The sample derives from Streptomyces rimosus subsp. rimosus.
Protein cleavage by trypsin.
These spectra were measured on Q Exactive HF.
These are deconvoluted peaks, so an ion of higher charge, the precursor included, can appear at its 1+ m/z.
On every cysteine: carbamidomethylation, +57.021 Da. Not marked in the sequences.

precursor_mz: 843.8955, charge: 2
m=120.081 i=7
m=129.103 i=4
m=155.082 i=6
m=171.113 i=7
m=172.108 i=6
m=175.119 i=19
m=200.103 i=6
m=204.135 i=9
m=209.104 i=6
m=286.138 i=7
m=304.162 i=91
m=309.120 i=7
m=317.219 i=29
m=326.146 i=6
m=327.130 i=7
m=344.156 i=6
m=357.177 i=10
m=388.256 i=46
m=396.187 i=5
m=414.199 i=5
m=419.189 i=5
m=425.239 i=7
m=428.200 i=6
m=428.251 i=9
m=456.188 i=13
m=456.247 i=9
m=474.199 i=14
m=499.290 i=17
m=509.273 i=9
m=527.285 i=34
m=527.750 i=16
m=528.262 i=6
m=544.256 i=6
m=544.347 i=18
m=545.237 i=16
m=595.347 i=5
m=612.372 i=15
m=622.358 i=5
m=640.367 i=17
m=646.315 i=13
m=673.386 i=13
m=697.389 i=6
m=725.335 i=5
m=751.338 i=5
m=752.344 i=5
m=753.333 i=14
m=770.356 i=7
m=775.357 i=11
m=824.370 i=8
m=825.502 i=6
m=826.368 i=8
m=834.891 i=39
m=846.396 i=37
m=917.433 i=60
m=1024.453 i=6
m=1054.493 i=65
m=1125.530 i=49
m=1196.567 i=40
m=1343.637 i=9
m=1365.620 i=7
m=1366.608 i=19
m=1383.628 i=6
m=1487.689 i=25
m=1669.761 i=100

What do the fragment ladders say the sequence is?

Given a precursor m/z of 843.8955 and a charge of 2+, the neutral mass equals 1685.776 Da.

Reading from the C-terminal end, the y series starts at water plus a proton (19.018):
y1 175.119: +156.101 = R
y2 304.162: +129.043 = E
y3 419.189: +115.027 = D
y5 646.315: +227.126 = a gap that fits A + R, or L/I + N, or Q + V (order open)
y6 775.357: +129.042 = E
y7 846.396: +71.039 = A
y8 917.433: +71.037 = A
y9 1054.493: +137.060 = H
y10 1125.530: +71.037 = A
y11 1196.567: +71.037 = A
y12 1343.637: +147.070 = F
y14 1487.689: +144.052 = a gap that fits G + S (order open)
Delta (MH+ - last y): 199.09 = a gap that fits A + Q (order open)

b series (read from the N-terminus; start 1.007, a proton):
b2 200.103: +199.096 = a gap that fits A + Q (order open)
b4 344.156: +144.053 = a gap that fits G + S (order open)
b? 770.356: +426.200 = a gap, not read here
b? 1383.628: +613.272 = a gap, not read here
Step from the final b ion to the whole peptide (MH+ - H2O): 285.15 = a gap that fits E + R, or V + W (order open)

From these steps alone: [199.096][144.053]FAAHAAE[227.126]DER.

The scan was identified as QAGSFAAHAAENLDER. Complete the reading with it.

199.096 Da is QA, whose residues add up to 199.096.
144.053 Da is GS, whose residues add up to 144.053.
227.126 Da is NL, whose residues add up to 227.127.
Its calculated mass is 1685.776 Da, and the precursor gives 1685.776.

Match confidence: high
Ions assigned: {"304.162": "y2", "1054.493": "y9", "917.433": "y8", "1125.530": "y10", "1196.567": "y11", "834.891": "precursor-H2O^2", "846.396": "y7", "1487.689": "y14", "175.119": "y1", "1366.608": "b14-NH3", "545.237": "b6-NH3", "527.750": "y9^2", "753.333": "b8-NH3", "474.199": "b5-NH3", "646.315": "y5", "775.357": "y6", "357.177": "internal ENL", "1343.637": "y12", "824.370": "b9-NH3", "327.130": "b4-NH3", "1365.620": "b14-H2O", "120.081": "immonium F", "770.356": "b8", "344.156": "b4", "1383.628": "b14", "172.108": "a2", "1024.453": "b11-NH3", "200.103": "b2", "209.104": "internal AH", "544.256": "b6-H2O", "326.146": "b4-H2O", "752.344": "b8-H2O", "419.189": "y3"}